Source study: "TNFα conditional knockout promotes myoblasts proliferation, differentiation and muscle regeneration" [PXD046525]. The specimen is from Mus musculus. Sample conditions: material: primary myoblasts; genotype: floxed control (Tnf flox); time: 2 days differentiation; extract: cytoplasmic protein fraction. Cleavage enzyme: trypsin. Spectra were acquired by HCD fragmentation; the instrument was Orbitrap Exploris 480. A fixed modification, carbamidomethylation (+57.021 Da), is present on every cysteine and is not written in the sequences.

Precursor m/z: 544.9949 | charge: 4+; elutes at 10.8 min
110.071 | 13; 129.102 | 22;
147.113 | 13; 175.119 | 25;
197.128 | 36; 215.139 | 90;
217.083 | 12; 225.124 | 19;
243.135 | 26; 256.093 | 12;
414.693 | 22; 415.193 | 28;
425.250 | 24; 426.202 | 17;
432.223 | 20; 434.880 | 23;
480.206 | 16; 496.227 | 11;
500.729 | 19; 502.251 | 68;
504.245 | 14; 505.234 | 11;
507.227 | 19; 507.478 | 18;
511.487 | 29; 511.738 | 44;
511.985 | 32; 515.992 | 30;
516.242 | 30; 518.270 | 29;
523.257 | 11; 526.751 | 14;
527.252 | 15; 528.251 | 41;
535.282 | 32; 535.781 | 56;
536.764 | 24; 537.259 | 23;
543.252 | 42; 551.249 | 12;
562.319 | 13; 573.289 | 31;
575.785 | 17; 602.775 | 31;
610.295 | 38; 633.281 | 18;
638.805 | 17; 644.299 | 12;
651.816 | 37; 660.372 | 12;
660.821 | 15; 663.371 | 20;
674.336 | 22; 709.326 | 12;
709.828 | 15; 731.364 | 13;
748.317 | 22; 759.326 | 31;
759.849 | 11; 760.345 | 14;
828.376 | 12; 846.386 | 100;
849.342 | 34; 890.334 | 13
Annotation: 175.119: y1, 602.775: y10++, 528.251: b6
Sequence: RGDAGALDGCPTQEDDTKDR
Estimated confidence: 60%